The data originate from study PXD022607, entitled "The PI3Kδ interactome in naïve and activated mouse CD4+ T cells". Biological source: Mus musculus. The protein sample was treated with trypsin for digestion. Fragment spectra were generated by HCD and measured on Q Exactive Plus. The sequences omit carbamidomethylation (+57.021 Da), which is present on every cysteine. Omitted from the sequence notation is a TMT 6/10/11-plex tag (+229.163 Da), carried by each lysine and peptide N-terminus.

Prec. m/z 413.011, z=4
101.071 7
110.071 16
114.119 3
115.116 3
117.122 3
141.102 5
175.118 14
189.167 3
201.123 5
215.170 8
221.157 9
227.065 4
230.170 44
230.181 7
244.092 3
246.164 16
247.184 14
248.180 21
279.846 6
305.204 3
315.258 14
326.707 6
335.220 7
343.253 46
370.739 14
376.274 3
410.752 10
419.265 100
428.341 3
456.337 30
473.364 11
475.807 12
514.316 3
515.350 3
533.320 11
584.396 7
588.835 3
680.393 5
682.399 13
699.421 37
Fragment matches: 101.071 is imm Q; 110.071 is imm H; 175.118 is y1; 230.170 is cleaved tag; 244.092 is int QD; 279.846 is y5+++; 315.258 is a1; 326.707 is y3-NH3++; 335.220 is y3++; 343.253 is b1; 370.739 is y4++; 410.752 is y5-NH3++; 419.265 is y5++; 428.341 is a2; 456.337 is b2; 475.807 is y6++; 515.350 is y2-NH3; 533.320 is y7++; 584.396 is b3; 588.835 is y8-NH3++; 682.399 is b4-NH3; 699.421 is b4
Putative IDs:
1) LLQDLPAHKR | high
Mods: only the fixed ones | Theoretical neutral mass: 1648.0190 Da | Intensity explained: 76% | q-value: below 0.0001 | Observed mass: 1648.015 Da